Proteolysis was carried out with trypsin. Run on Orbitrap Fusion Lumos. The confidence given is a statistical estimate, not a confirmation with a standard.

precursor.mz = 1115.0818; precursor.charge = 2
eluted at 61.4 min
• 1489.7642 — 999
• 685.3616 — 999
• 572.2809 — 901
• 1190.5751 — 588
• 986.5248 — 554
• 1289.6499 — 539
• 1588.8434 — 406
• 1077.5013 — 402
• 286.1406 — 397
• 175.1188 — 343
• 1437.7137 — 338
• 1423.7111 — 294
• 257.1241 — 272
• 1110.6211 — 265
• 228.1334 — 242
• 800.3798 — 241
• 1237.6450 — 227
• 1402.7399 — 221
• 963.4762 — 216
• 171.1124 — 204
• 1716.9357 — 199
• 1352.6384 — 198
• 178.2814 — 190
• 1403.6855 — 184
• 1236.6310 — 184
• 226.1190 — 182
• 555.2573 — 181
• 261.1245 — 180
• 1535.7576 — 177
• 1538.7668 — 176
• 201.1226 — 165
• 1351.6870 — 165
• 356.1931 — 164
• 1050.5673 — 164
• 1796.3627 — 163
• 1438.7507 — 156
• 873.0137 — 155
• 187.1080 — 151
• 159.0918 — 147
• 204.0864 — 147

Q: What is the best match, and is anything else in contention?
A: GIDVQQVSLVINYDLPGNRE - 0.99

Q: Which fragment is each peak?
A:
| m/z | ion |
|---|---|
| 171.1124 | b2 |
| 187.1080 | internal VS |
| 201.1226 | internal SL |
| 228.1334 | internal VQ |
| 257.1241 | internal QQ |
| 286.1406 | b3 |
| 356.1931 | internal VQQ |
| 555.2573 | y5-NH3 |
| 572.2809 | y5 |
| 685.3616 | y6 |
| 800.3798 | y7 |
| 1077.5013 | y9 |
| 1190.5751 | y10 |
| 1289.6499 | y11 |
| 1402.7399 | y12 |
| 1489.7642 | y13 |
| 1588.8434 | y14 |

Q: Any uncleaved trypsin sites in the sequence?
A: Cleavage was missed after R19, for a total of 1.